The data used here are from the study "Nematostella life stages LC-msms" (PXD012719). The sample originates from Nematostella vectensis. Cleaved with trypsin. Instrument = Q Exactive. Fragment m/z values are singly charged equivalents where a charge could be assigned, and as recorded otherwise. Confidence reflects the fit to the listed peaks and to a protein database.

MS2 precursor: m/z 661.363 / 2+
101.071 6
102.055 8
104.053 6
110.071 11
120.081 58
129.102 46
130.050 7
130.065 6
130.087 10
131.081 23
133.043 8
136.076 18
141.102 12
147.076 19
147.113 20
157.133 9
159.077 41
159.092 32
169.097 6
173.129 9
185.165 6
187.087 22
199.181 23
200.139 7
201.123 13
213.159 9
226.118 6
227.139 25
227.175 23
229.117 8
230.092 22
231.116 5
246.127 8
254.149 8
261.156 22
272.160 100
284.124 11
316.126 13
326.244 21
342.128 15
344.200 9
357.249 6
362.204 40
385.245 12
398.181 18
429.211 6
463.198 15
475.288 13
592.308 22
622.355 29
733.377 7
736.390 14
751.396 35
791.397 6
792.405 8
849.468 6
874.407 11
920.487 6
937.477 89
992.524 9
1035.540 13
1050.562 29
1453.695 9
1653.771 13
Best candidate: SALLWEFITNK
Probability: 99%
Could also be: none
Mods: none
Chemical formula: C63H96N14O17
Monoisotopic mass: 1320.7078 Da
Intensity explained: 61%
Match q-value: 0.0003
Fragment annotation:
E immonium: 102.055
F immonium: 120.081
y1-H2O: 129.102
y1-NH3: 130.087
a2: 131.081
y1: 147.113
b2: 159.077
W immonium: 159.092
int LL-CO: 199.181
int LL: 227.175
b3-H2O: 254.149
y2: 261.156
b3: 272.160
int WE: 316.126
a4: 357.249
y3: 362.204
b4: 385.245
int LWE: 429.211
int WEF: 463.198
y4: 475.288
y5: 622.355
y6: 751.396
y7: 937.477
y8: 1050.562